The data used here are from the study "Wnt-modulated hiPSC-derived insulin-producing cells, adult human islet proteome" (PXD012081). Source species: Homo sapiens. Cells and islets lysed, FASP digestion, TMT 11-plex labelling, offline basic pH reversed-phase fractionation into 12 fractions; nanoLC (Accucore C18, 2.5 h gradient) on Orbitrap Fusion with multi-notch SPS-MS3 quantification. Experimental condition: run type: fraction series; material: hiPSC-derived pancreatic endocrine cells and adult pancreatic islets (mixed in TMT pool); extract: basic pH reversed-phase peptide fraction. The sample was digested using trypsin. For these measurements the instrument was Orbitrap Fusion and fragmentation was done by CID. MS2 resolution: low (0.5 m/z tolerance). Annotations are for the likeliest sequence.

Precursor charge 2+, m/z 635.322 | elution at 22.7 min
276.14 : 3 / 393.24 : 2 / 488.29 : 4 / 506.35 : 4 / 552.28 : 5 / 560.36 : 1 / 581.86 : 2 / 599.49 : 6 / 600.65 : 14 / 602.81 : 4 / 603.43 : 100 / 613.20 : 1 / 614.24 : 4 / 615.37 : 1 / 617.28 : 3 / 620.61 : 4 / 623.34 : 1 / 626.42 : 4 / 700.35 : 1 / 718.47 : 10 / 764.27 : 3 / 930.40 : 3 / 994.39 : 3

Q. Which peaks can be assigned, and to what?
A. 603.43 b3, 718.47 b4, 552.28 y4, 488.29 b2-H2O, 506.35 b2, 626.42 precursor-H2O²⁺, 276.14 y2, 994.39 b6, 764.27 y6, 393.24 b1

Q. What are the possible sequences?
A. [TMT6plex]-YIPDM[Oxidation]ETR
Match confidence: firm

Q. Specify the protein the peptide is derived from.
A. Eukaryotic translation initiation factor 2-alpha kinase 3 (EIF2AK3, Q9NZJ5), residues 268 to 275.

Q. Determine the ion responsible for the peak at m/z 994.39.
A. m/z 994.39 is b6: the first 6 residues (YIPDME), charge 1+.